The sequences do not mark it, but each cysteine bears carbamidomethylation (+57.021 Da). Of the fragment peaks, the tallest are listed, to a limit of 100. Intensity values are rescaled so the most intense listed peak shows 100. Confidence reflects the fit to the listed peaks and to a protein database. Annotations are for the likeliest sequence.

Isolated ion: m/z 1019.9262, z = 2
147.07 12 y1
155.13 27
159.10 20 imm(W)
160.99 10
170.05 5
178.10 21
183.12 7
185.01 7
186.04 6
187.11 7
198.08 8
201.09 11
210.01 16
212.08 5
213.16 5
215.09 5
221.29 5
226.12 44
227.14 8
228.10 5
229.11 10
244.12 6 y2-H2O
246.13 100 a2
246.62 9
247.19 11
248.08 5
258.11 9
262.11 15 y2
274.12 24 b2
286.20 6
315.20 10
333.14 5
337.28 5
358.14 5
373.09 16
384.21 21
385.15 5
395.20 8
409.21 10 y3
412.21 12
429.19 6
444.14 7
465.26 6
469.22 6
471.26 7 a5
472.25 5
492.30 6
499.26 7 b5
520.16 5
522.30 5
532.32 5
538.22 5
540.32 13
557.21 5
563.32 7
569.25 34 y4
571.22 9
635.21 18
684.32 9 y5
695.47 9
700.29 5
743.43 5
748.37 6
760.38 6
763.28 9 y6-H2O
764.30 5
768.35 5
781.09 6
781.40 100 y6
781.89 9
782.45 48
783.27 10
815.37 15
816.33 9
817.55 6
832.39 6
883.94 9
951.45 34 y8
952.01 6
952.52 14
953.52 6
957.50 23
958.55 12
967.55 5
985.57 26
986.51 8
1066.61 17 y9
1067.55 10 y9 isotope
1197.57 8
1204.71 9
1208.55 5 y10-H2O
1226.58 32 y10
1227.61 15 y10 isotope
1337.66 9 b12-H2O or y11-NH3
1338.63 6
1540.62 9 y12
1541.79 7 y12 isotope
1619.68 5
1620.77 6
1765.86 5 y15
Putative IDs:
1. CIPGAWQCDGLPDCFDK	almost certain
Calculated mass: 2037.8383 Da | Intensity explained: 40% | Bonds covered: 11 of 16 | Precursor neutral mass: 2037.838 Da | Residues whose order the peaks leave open: C1-I2, P3-A5, W6-Q7, G10-L11

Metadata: Proteins were proteolysed with trypsin. Precursor fragmentation: HCD. Fragment masses are of low resolution, good to about 0.5 m/z.